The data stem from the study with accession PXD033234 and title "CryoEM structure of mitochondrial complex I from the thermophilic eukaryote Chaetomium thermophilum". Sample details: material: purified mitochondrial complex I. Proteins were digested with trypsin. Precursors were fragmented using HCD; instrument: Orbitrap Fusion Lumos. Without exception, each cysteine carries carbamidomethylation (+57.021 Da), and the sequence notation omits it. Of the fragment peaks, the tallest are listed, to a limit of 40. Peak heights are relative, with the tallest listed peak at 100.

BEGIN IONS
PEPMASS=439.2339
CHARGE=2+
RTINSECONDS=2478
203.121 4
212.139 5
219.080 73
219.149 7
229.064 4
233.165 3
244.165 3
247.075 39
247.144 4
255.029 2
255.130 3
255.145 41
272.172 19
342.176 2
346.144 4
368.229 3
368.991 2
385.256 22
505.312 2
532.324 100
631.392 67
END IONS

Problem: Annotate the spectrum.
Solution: {"y4": 532.32, "a2": 219.08, "y5": 631.39, "y2-NH3": 255.15, "b2": 247.08, "y3": 385.26, "y2": 272.17, "int VF-CO": 219.15, "b3": 346.14, "int VF": 247.14, "b2-H2O": 229.06, "y3-NH3": 368.23}

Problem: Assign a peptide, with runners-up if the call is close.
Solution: DMVFLPR
Assignment confidence: 0.99

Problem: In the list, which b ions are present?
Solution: b2 and b3.

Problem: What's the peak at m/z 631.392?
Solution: The peak at m/z 631.392 is assigned to y5, which represents the last 5 residues (VFLPR), charge 1+.

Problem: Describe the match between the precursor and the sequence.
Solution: m/z calculated: 439.2337. Resulting error: +0.6 ppm.